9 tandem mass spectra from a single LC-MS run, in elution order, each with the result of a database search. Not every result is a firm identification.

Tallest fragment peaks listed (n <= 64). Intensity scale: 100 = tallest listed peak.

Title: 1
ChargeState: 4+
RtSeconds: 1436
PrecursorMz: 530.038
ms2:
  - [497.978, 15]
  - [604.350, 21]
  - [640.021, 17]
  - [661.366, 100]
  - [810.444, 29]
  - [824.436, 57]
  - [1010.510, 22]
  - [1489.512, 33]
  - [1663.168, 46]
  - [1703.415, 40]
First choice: TVAKPKGPSGSPWYGSDRVK
Chance of being right: 0.60
Other possibilities: none close
Annotation:
- y5, 604.35
- y6, 661.37
- y7, 824.44
- y8, 1010.51

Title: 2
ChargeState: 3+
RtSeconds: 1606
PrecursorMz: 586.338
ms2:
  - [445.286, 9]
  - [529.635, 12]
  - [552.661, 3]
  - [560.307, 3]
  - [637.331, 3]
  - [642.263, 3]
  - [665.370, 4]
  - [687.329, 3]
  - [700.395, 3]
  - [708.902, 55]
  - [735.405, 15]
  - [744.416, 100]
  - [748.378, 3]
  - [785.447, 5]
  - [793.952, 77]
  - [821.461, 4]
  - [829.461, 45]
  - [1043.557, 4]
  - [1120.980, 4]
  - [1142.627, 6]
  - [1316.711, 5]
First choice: VAVASSADRIKVDANLK
Chance of being right: 0.90
Other possibilities: none close
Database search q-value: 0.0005
Annotation:
- y4, 445.29
- y5, 560.31
- y12²⁺, 665.37
- y13²⁺, 708.90
- y14²⁺, 744.42
- y15²⁺, 793.95
- y15³⁺, 529.64
- y16²⁺, 829.46
- y13-NH3²⁺, 700.40
- y14-H2O²⁺, 735.41
- y15-NH3²⁺, 785.45

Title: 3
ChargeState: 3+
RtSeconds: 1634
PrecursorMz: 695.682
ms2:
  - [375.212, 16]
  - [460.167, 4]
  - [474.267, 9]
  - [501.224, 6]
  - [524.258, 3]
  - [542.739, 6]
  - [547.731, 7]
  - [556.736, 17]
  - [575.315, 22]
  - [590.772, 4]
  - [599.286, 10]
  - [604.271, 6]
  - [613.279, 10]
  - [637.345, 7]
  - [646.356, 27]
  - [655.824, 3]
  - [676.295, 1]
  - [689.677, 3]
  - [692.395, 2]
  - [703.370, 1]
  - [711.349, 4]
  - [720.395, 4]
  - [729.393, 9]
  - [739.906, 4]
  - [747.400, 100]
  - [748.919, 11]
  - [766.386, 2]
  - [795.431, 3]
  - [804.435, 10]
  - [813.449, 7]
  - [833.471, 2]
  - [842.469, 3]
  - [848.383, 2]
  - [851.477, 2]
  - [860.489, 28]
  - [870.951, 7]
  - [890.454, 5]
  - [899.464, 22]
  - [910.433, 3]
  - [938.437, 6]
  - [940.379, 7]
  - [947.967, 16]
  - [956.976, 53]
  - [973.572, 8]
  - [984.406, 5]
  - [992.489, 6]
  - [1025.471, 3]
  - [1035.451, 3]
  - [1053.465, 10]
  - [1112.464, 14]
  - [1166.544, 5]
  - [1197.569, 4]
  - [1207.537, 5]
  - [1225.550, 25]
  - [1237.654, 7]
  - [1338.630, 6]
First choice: not identified

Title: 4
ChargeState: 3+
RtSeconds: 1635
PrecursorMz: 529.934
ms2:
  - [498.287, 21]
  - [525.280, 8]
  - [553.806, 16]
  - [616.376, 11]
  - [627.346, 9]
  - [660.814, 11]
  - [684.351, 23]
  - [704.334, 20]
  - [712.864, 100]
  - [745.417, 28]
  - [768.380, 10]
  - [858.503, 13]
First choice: YGDEQHLEEALKR
Chance of being right: 0.99
Other possibilities: none close
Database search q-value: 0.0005
Annotation:
- y5, 616.38
- y6, 745.42
- y7, 858.50
- y8²⁺, 498.29
- y11²⁺, 684.35
- y12²⁺, 712.86
- y9-NH3²⁺, 553.81

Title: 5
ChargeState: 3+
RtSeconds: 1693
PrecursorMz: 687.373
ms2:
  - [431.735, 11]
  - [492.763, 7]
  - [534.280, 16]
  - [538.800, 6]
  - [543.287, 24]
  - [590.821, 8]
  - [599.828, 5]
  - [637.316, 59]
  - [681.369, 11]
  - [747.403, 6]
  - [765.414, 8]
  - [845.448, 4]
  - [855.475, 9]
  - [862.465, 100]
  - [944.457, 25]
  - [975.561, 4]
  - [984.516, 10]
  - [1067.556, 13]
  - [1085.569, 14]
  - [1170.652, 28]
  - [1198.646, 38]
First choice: KVRNDLEETLPKPYMAR
Chance of being right: 0.90
Other possibilities: none close
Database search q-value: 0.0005 | Protein match: Probable peroxygenase 3 (PXG3, O22788) | Location: 22-38
Annotation:
- y5, 637.32
- y6, 765.41
- y7, 862.47
- y7²⁺, 431.74
- y8, 975.56
- y9²⁺, 538.80
- b7, 855.48
- b8, 984.52
- b8²⁺, 492.76
- b9, 1085.57
- b9²⁺, 543.29
- b10, 1198.65
- b10²⁺, 599.83
- y7-NH3, 845.45
- b9-H2O, 1067.56
- b9-H2O²⁺, 534.28
- b10-H2O²⁺, 590.82
- a10, 1170.65
- p-H2O³⁺, 681.37

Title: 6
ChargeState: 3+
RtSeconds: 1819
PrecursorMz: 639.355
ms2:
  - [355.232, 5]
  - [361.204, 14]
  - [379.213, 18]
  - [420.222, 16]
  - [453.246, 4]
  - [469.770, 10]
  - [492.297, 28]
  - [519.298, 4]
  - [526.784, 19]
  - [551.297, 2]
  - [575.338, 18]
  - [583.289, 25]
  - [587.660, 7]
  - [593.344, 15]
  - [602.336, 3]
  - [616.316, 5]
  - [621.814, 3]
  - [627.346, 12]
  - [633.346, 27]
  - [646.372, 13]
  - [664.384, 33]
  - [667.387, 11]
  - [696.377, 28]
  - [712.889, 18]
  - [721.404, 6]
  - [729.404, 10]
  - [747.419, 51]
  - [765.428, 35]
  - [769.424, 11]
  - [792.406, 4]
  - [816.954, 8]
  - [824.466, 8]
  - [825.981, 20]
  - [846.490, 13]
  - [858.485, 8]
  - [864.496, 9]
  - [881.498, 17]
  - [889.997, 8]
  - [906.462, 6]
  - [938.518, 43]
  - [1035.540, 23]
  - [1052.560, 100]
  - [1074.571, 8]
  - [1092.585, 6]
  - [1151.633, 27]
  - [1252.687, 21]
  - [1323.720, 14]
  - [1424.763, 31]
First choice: HQLITATVNGGKLYIC(cam)K
Chance of being right: 0.99
Other possibilities: none close
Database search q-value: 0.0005
Annotation:
- y3, 420.22
- y4, 583.29
- y5, 696.38
- y6, 824.47
- y7, 881.50
- y8, 938.52
- y9, 1052.56
- y9²⁺, 526.78
- y10, 1151.63
- y11, 1252.69
- y12, 1323.72
- y13, 1424.76
- y13²⁺, 712.89
- y14²⁺, 769.42
- y15²⁺, 825.98
- y16²⁺, 890.00
- b3, 379.21
- b4, 492.30
- b5, 593.34
- b6, 664.38
- b7, 765.43
- b8, 864.50
- b11, 1092.59
- b13²⁺, 667.39
- y15-H2O²⁺, 816.95
- b3-H2O, 361.20
- b5-H2O, 575.34
- b6-H2O, 646.37
- b7-H2O, 747.42
- b8-H2O, 846.49
- b11-H2O, 1074.57
- b12-NH3²⁺, 602.34
- p-H2O³⁺, 633.35

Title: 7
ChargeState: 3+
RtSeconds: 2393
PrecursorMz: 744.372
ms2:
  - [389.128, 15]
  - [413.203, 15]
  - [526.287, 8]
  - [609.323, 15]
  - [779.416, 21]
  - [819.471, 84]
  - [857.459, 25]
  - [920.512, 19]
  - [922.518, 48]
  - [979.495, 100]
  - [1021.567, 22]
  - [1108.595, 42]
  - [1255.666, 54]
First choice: SWDEGVSSKFSTTPLSDIFK
Chance of being right: 0.90
Other possibilities: none close
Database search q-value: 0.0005
Annotation:
- y5, 609.32
- y7, 819.47
- y8, 920.51
- y9, 1021.57
- y10, 1108.60
- y11, 1255.67
- y14²⁺, 779.42
- y16²⁺, 857.46
- y18²⁺, 979.50
- int PLSD, 413.20
- int PLSDI, 526.29

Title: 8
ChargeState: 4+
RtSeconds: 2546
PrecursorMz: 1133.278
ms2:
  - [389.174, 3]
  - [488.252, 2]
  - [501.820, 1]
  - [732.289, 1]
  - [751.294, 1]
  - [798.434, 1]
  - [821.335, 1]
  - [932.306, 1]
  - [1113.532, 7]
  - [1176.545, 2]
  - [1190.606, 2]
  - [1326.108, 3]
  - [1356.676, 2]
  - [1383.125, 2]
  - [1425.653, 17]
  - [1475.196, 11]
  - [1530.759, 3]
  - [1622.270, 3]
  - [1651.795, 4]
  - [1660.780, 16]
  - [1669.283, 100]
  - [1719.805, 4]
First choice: none found

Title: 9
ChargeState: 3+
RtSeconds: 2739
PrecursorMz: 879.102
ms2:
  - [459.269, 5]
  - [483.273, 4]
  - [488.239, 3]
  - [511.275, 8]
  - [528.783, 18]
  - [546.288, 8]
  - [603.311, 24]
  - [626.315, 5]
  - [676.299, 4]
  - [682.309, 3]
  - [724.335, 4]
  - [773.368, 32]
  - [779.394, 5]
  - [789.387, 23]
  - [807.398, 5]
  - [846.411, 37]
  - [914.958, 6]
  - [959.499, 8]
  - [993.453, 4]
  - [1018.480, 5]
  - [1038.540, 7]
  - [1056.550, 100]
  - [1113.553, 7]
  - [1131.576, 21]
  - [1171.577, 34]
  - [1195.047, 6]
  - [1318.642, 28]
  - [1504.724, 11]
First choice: LTGTDVGYPGGLWFDPLGWGSGSPAK
Chance of being right: 0.90
Other possibilities: none close
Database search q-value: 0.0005
Annotation:
- y6, 546.29
- y7, 603.31
- y8, 789.39
- y9, 846.41
- y10, 959.50
- y11, 1056.55
- y11²⁺, 528.78
- y12, 1171.58
- y13, 1318.64
- y14, 1504.72
- y18²⁺, 914.96
- b5, 488.24
- b8, 807.40
- b11, 1018.48
- b12, 1131.58
- y11-H2O, 1038.54
- b7-H2O, 626.32
- b12-H2O, 1113.55
- a8, 779.39

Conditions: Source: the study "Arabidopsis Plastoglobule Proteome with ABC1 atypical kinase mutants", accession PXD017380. The sample was taken from Arabidopsis thaliana. Sample details: strain: Col-0; time: 2.5 weeks growth; medium: soil, 16 hour photoperiod. Digestion of the proteins employed trypsin. The measurements were made on Q Exactive.